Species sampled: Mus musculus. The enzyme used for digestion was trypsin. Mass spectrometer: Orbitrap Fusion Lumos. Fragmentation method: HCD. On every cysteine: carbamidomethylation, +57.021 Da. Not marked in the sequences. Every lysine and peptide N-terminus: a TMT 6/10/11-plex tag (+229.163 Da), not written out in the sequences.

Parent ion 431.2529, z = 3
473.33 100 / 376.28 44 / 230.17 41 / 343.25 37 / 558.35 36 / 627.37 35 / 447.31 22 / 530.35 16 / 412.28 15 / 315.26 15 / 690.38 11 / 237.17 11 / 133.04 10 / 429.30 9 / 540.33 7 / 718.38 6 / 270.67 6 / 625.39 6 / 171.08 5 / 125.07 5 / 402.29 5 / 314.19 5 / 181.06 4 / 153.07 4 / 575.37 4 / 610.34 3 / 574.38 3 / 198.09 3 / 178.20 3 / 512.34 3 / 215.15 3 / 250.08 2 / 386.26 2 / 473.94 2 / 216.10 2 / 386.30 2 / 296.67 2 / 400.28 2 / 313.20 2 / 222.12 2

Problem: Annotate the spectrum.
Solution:
* 376.28 = y1
* 473.33 = y2
* 237.17 = y2 2+
* 574.38 = y3
* 343.25 = b1
* 558.35 = b3
* 718.38 = b4
* 412.28 = b2-H2O
* 540.33 = b3-H2O
* 315.26 = a1
* 402.29 = a2
* 530.35 = a3
* 690.38 = a4
* 198.09 = internal SQ-H2O
* 216.10 = internal SQ
* 133.04 = imm(C(cam))
* 230.17 = tag ion

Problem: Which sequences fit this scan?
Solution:
* ISQCTPK: 0.98

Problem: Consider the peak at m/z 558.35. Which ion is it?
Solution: m/z 558.35, ion b3, the first 3 residues (ISQ), charge 1+.

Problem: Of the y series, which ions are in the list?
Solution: y1, y2 and y3.

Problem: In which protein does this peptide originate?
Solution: Malate dehydrogenase, mitochondrial (Mdh2, P08249), residues 209 to 215.